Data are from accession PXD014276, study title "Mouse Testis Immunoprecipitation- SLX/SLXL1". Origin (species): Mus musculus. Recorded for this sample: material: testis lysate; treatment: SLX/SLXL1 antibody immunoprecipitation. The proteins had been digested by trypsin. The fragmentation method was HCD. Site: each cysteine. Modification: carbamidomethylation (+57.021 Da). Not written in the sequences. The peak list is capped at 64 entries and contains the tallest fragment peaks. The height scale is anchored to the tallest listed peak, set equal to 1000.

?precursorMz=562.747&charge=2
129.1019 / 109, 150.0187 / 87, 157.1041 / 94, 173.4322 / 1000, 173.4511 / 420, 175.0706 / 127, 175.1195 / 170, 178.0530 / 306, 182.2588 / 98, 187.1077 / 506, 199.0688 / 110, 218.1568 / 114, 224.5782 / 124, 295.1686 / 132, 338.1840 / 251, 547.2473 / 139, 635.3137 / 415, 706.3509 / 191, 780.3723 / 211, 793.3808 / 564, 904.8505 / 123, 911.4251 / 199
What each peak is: y(1) at 175.12; y(2) at 338.18; y(5) at 635.31; y(6) at 706.35; y(7) at 793.38; y(4)-NH3 at 547.25; a(2) at 175.07
Putative IDs: {"DSESAAPEYR": "secure"}
Molecular formula: C46H69N13O20
Calculated monoisotopic mass: 1123.4782 Da
Backbone bonds with an ion: 5 of 9
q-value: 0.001
Protein match: Cytoplasmic dynein 2 intermediate chain 1 (Dync2i1, Q8C761)
Species: Mus musculus
Stretches of unproven order: D1-E3, A6-E8